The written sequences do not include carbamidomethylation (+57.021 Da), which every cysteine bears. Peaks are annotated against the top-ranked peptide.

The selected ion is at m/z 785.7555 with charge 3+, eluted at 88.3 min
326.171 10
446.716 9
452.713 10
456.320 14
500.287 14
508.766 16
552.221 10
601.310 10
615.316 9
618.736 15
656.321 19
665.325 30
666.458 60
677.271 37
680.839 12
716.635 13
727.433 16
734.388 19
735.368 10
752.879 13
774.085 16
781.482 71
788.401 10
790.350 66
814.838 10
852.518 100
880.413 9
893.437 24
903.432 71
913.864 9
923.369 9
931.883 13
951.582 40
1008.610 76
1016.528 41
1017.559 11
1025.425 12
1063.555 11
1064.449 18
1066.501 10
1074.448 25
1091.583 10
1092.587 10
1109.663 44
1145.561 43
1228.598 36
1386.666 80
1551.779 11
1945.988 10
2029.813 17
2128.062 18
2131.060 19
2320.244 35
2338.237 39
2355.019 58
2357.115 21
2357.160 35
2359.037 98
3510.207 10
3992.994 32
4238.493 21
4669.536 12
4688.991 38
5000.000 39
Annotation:
* 456.320 = y4
* 666.458 = y6
* 781.482 = y7
* 852.518 = y8
* 951.582 = y9
* 1008.610 = y10
* 1109.663 = y11
* 677.271 = b5
* 790.350 = b6
* 903.432 = b7
* 1016.528 = b8
* 508.766 = b8^2
* 1145.561 = b9
* 1228.598 = b10-H2O
* 665.325 = b11-H2O^2
* 1386.666 = b12-H2O
* 326.171 = int(DPL)
First choice: NHFDYILLETTGVADPLPIVK
Match confidence: 99%
Alternatives: n/a
Chemical formula: C110H171N25O32 | Matched intensity: 48% | Bond coverage: 12 of 20 | Order not shown by the fragments: N1-Y5, P16-L17, P18-K21

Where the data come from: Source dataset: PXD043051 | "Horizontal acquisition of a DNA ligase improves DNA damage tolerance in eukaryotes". Origin (species): Adineta vaga. Sample details: material: whole animal soluble protein extract. Digestion: trypsin. Instrument for these spectra: timsTOF Pro.